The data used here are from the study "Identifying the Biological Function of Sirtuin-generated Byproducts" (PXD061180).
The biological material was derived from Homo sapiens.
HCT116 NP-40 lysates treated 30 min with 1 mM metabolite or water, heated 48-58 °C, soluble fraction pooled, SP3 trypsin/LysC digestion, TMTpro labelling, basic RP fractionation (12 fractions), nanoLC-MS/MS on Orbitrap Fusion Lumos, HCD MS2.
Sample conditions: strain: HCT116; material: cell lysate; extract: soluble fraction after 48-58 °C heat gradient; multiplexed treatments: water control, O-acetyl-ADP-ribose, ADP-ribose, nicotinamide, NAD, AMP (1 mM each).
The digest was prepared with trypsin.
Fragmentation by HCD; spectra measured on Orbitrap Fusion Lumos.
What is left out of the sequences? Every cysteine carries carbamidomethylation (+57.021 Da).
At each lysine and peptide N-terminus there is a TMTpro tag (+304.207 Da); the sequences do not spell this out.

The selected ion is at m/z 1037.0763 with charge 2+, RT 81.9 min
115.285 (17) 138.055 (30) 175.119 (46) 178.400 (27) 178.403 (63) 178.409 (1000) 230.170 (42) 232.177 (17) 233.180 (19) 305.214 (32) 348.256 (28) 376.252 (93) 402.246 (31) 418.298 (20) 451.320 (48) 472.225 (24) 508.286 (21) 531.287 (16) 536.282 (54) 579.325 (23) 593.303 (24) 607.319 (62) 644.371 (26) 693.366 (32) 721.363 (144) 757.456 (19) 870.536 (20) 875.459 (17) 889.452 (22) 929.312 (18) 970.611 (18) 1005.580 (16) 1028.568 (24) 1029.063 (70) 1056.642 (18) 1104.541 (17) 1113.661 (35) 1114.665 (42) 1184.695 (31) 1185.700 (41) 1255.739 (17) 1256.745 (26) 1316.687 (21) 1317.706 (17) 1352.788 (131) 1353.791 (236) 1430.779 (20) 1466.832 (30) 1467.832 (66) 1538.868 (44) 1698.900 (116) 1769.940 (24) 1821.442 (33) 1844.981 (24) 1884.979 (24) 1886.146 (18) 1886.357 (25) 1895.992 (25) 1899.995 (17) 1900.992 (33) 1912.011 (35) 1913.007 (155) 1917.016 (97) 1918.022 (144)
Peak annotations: 721.363 -> b4+, 1352.788 -> y13+, 376.252 -> b1+, 607.319 -> b3+, 536.282 -> b2+, 175.119 -> y1+, 1114.665 -> y10+ isotope, 1185.700 -> y11+ isotope, 1113.661 -> y10+, 305.214 -> whole tag, 693.366 -> a4+, 1184.695 -> y11+, 402.246 -> y3+, 1466.832 -> y14+, 348.256 -> a1+, 644.371 -> y5+, 1028.568 -> precursor-NH3++, 579.325 -> a3+, 889.452 -> b6+, 508.286 -> a2+, 1316.687 -> b11+, 870.536 -> y7+, 757.456 -> y6+, 1056.642 -> y9+, 1104.541 -> b9+, 1255.739 -> y12+, 531.287 -> y4+
Call: ACANPAAGSVILLENLR (high, 99%)
Error: +0.4 ppm
Matched intensity: 29%
Stretches of unproven order: N15-L16